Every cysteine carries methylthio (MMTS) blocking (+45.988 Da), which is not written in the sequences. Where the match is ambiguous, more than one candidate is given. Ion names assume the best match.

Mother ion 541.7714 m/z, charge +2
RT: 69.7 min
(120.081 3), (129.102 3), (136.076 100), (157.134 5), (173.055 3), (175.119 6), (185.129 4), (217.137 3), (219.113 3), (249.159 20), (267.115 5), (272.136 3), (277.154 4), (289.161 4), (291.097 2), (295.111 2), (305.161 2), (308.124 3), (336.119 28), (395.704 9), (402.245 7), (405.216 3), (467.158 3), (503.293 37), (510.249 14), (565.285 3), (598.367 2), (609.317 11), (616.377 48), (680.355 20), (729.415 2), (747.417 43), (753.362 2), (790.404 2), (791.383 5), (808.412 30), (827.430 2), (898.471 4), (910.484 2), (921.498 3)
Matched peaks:
- imm. Y, 136.076
- b2, 173.055
- y1, 175.119
- int YM-28, 267.115
- y2-17, 272.136
- y2, 289.161
- int YM, 295.111
- a3, 308.124
- b3, 336.119
- y3, 402.245
- b4, 467.158
- y4, 503.293
- y5-18, 598.367
- y5, 616.377
- y6, 747.417
- y7, 910.484
Best match: DGYMLTLNR
P(correct): 99%
PTMs: none
Theoretical neutral mass: 1081.5226 Da
Bond coverage: 7 of 8
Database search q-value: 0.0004
Protein: Fetuin-B (Fetub, Q9QX79)
Residues: 61-69
Species: Rattus norvegicus
Order not fixed by the main ion series: D1-G2

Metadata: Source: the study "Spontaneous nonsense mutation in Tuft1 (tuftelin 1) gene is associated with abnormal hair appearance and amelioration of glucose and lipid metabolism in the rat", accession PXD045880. Sampled organism(s): Rattus norvegicus. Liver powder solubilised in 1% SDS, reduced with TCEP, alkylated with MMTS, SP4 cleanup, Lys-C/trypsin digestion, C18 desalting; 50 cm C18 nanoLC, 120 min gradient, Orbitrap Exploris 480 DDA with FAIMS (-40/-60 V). The sample: strain: BXH6 recombinant inbred; material: liver; genotype: Tuft1 nonsense mutant. Enzyme: trypsin. Spectra were recorded on Orbitrap Exploris 480 using HCD fragmentation.